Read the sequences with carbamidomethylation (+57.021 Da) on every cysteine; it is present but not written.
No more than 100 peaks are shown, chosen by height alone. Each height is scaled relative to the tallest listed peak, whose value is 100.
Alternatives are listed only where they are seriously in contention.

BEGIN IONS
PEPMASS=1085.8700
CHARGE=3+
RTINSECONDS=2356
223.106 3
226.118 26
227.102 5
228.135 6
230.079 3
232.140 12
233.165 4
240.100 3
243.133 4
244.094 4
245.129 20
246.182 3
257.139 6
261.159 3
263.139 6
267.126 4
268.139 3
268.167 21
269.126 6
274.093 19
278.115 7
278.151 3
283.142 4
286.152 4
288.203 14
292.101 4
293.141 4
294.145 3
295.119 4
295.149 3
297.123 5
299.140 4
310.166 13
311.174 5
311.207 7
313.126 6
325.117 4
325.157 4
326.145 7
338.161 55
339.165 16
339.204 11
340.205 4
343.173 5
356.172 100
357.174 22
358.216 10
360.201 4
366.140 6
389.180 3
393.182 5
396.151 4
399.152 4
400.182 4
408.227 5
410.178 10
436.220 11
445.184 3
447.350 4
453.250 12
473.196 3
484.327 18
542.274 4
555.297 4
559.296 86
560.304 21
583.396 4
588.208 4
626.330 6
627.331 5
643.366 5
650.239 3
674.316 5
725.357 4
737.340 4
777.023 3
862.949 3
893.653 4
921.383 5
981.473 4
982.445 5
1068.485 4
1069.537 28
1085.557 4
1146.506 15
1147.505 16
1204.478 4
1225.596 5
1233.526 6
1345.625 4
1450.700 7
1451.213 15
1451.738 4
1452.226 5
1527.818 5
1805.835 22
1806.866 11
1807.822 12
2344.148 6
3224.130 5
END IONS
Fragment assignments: 360.20 y3 +GQR, 559.30 y5 +AQ, 674.32 y6 +D, 921.38 y8 +SC, 1146.51 y10 +PQ, 1233.53 y11 +S, 1805.84 y16, 981.47 y17^2+ +R, 1345.63 y24^2+, 1450.70 y26^2+ +PL, 356.17 b3 +AHF, 286.15 y2-NH3, 343.17 y3-NH3, 542.27 y5-NH3, 338.16 b3-H2O, 268.17 int. PLG, 283.14 int. ANP, 339.20 int. PLGA, 358.22 int. FPL, 400.18 int. SPQS, 453.25 int. PLGAN, 588.21 int. PQSCD, 339.17 b3-H2O M+1, 340.21 int. PLGA M+1, 357.17 b3 M+1, 560.30 y5 M+1, 1147.51 y10 M+1, 1451.21 y26^2+ M+1
Candidates, best first: {"AHFPLGANPFLERPQSFISPQSCDAQGQR": "90%"}
Formula: C143H215N43O43S | Explained intensity: 52% | Bond coverage: 10 of 28 | Species: Homo sapiens

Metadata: The analysed material came from Homo sapiens. enzyme=trypsin. Fragmented using HCD.